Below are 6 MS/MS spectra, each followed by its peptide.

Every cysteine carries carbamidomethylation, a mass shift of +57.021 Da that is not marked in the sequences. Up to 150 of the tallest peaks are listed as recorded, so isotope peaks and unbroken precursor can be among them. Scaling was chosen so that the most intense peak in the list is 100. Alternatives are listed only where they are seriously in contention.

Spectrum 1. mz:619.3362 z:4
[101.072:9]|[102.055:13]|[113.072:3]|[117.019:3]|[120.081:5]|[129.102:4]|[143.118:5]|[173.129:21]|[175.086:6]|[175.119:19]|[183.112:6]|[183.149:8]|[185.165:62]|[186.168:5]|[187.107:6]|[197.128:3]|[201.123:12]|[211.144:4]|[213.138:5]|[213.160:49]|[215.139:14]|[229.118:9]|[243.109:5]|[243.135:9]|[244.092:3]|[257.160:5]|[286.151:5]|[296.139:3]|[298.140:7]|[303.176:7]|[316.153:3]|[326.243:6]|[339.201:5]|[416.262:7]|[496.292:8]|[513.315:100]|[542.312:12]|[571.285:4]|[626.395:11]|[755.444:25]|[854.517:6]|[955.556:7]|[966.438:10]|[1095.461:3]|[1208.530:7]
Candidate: IVLEGATEHNLQDVTVEIPLQR
Match confidence: 90%
Peak identities: 175.119: y1 +R, 303.176: y2 +Q, 416.262: y3 +L, 513.315: y4 +P, 257.160: y4(2+), 626.395: y5 +I, 755.444: y6 +E, 854.517: y7 +V, 955.556: y8 +T, 213.160: b2 +IV, 326.243: b3 +L, 286.151: y2-NH3, 496.292: y4-NH3, 185.165: a2, 173.129: internal VT-CO, 183.112: internal VT-H2O, 183.149: internal IP-CO, 201.123: internal VT, 211.144: internal IP, 215.139: internal LE-CO, 229.118: internal VE, 243.135: internal LE, 244.092: internal QD, 298.140: internal DVT-H2O, 316.153: internal DVT, 339.201: internal PLQ, 101.072: Imm-Q, 102.055: Imm-E, 186.168: a2 isotope

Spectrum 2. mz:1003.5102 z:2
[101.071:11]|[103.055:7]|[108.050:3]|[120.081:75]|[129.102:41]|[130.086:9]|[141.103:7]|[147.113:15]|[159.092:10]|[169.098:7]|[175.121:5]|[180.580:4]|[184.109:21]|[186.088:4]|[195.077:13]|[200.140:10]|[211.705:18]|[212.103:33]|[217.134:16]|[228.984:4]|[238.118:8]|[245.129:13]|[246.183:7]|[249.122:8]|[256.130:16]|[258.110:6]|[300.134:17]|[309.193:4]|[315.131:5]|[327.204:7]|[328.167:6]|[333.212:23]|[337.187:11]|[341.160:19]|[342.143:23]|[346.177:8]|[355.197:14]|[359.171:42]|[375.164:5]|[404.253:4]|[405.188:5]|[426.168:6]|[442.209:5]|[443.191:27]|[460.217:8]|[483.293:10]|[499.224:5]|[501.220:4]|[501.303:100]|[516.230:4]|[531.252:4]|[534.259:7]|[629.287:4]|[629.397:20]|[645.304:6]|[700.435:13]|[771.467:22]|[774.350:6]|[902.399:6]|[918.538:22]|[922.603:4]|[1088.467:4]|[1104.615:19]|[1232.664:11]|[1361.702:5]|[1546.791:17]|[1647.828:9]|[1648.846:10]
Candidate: NPFTGQEQWFAAKPASVK
Match confidence: 99%
Peak identities: 147.113: y1 +K, 246.183: y2 +V, 333.212: y3 +S, 404.253: y4 +A, 501.303: y5 +P, 629.397: y6 +K, 700.435: y7 +A, 771.467: y8 +A, 918.538: y9 +F, 1104.615: y10 +W, 1232.664: y11 +Q, 1361.702: y12 +E, 1546.791: y14 +GQ, 1647.828: y15 +T, 212.103: b2 +NP, 359.171: b3 +F, 460.217: b4 +T, 645.304: b6 +GQ, 774.350: b7 +E, 902.399: b8 +Q, 1088.467: b9 +W, 129.102: y1-H2O, 130.086: y1-NH3, 483.293: y5-H2O, 195.077: b2-NH3, 341.160: b3-H2O, 342.143: b3-NH3, 442.209: b4-H2O, 443.191: b4-NH3, 499.224: b5-H2O, 184.109: a2, 141.103: internal PA-CO, 169.098: internal PA, 186.088: internal GQ, 200.140: internal AK, 217.134: internal PF-CO, 238.118: internal PAS-H2O, 245.129: internal PF, 249.122: internal FT, 256.130: internal PAS, 258.110: internal QE, 315.131: internal GQE, 328.167: internal PFT-H2O, 346.177: internal PFT, 355.197: internal PASV, 405.188: internal WFA, 531.252: internal PFTGQ, 101.071: Imm-Q, 120.081: Imm-F, 159.092: Imm-W

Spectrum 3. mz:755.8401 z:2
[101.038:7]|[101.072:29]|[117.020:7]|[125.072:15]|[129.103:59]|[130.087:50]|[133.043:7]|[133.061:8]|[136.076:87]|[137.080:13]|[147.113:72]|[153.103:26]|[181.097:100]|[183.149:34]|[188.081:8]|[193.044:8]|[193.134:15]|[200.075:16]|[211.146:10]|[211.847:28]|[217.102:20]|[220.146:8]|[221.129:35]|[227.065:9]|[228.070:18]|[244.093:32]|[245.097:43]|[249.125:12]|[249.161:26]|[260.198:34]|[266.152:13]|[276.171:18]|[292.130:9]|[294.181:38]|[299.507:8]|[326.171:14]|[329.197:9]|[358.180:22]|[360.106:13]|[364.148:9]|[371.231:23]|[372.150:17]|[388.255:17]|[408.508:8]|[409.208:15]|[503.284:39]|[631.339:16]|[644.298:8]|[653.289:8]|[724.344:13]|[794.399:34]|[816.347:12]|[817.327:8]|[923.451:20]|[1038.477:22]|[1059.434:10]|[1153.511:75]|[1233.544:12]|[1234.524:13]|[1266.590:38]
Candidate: M[+15.9949]PLDDEYQDQLK
Match confidence: 99%
Peak identities: 147.113: y1 +K, 260.198: y2 +L, 388.255: y3 +Q, 503.284: y4 +D, 631.339: y5 +Q, 794.399: y6 +Y, 923.451: y7 +E, 1038.477: y8 +D, 1153.511: y9 +D, 1266.590: y10 +L, 245.097: b2 +M[+15.9949]P, 358.180: b3 +L, 129.103: y1-H2O, 130.087: y1-NH3, 371.231: y3-NH3, 181.097: b2-CH4SO, 294.181: b3-CH4SO, 409.208: b4-CH4SO, 816.347: b7-CH4SO, 1059.434: b9-CH4SO, 217.102: a2, 183.149: internal PL-CO, 211.146: internal PL, 244.093: internal QD, 292.130: internal YQ, 326.171: internal PLD, 360.106: internal DDE, 372.150: internal QDQ, 101.072: Imm-Q, 136.076: Imm-Y, 137.080: Imm-Y isotope

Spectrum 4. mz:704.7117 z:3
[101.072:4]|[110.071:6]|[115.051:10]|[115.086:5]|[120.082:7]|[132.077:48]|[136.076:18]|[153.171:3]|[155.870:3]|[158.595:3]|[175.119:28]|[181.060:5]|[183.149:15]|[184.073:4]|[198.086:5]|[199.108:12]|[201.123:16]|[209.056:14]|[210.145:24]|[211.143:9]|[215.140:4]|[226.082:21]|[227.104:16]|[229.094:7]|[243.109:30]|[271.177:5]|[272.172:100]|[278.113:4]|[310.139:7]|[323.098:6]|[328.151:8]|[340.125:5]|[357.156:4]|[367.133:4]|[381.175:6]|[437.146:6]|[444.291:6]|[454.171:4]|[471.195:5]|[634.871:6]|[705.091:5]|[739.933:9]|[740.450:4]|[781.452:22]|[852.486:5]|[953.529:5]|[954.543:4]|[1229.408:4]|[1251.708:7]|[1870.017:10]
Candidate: NQNNYPIPSREEILGVLR
Match confidence: 90%
Peak identities: 175.119: y1 +R, 444.291: y4 +GVL, 634.871: y11(2+), 739.933: y13(2+) +PI, 1870.017: y16 +NNY, 243.109: b2 +NQ, 357.156: b3 +N, 471.195: b4 +N, 271.177: y2-NH3, 1251.708: y11-NH3, 226.082: b2-NH3, 340.125: b3-NH3, 454.171: b4-NH3, 101.072: Imm-Q, 136.076: Imm-Y

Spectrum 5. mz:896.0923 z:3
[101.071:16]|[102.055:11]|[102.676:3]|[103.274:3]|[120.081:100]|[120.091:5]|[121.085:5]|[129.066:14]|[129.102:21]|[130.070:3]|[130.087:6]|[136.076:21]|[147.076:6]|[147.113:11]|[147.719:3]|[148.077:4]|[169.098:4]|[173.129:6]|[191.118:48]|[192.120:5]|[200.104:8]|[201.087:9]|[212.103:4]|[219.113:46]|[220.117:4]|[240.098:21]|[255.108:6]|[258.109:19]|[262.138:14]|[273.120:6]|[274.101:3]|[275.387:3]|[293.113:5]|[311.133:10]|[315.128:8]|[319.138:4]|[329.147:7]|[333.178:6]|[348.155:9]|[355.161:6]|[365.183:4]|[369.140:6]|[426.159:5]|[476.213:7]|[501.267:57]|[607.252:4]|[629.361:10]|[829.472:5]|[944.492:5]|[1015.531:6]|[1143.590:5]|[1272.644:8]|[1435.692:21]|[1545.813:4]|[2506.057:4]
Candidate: FAEQADAFGNTVYEQADSLKPAADK
Match confidence: 99%
Peak identities: 147.113: y1 +K, 262.138: y2 +D, 333.178: y3 +A, 501.267: y5 +PA, 629.361: y6 +K, 829.472: y8 +SL, 944.492: y9 +D, 1015.531: y10 +A, 1143.590: y11 +Q, 1272.644: y12 +E, 1435.692: y13 +Y, 219.113: b2 +FA, 348.155: b3 +E, 476.213: b4 +Q, 129.102: y1-H2O, 130.087: y1-NH3, 191.118: a2, 169.098: internal PA, 200.104: internal QA, 201.087: internal AE, 240.098: internal EQ-H2O, 255.108: internal GNT-H2O, 258.109: internal EQ, 273.120: internal GNT, 274.101: internal ADS, 293.113: internal YE, 311.133: internal AEQ-H2O, 315.128: internal QAD, 319.138: internal FGN, 329.147: internal AEQ, 355.161: internal PAAD, 101.071: Imm-Q, 102.055: Imm-E, 120.081: Imm-F, 136.076: Imm-Y, 121.085: Imm-F isotope, 192.120: a2 isotope, 220.117: b2 isotope

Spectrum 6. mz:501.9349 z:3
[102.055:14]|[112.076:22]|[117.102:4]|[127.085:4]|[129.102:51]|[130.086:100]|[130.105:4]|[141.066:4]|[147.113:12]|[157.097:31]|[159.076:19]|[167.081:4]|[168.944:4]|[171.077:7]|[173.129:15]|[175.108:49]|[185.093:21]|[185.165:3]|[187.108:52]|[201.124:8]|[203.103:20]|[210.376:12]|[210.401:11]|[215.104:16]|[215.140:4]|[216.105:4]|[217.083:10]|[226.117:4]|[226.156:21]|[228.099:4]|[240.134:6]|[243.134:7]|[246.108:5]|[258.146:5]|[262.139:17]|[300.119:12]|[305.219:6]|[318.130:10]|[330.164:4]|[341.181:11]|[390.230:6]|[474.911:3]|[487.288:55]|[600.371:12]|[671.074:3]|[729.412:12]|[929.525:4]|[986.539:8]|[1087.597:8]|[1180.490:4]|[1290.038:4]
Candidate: TTDVTGSIELPKDK
Match confidence: 99%
Peak identities: 147.113: y1 +K, 262.139: y2 +D, 390.230: y3 +K, 487.288: y4 +P, 600.371: y5 +L, 729.412: y6 +E, 929.525: y8 +SI, 986.539: y9 +G, 1087.597: y10 +T, 203.103: b2 +TT, 318.130: b3 +D, 129.102: y1-H2O, 130.086: y1-NH3, 187.108: y3-NH3(2+), 185.093: b2-H2O, 300.119: b3-H2O, 175.108: a2, 141.066: internal TG-H2O, 159.076: internal TG, 173.129: internal VT-CO, 201.124: internal VT, 215.104: internal DV, 215.140: internal IE-CO, 217.083: internal TD, 226.156: internal PK, 228.099: internal TGS-H2O, 240.134: internal VTG-H2O, 243.134: internal IE, 246.108: internal TGS, 258.146: internal VTG, 330.164: internal SIE, 341.181: internal PKD, 102.055: Imm-E, 130.105: y1-H2O isotope, 216.105: internal DV isotope

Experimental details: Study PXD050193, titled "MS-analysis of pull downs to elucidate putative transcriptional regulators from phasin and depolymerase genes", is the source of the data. This one is from Cupriavidus necator H16. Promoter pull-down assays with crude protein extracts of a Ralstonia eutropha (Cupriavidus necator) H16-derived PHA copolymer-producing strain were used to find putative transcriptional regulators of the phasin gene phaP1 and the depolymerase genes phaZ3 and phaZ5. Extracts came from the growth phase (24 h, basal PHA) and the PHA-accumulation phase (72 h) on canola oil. Biotinylated promoter DNA on streptavidin magnetic beads pulled down proteins from French-press lysates. Eluates were separated by SDS-PAGE, then in-gel reduced, alkylated and trypsin-digested, and desalted on C18 StageTips. Analysis used a 50 cm C18 nanoLC column on a Q Exactive HF, DDA top10 HCD. The protease here was trypsin. The measurements were made on Q Exactive HF. Fragments with a clear isotope pattern were recalculated as singly charged ions.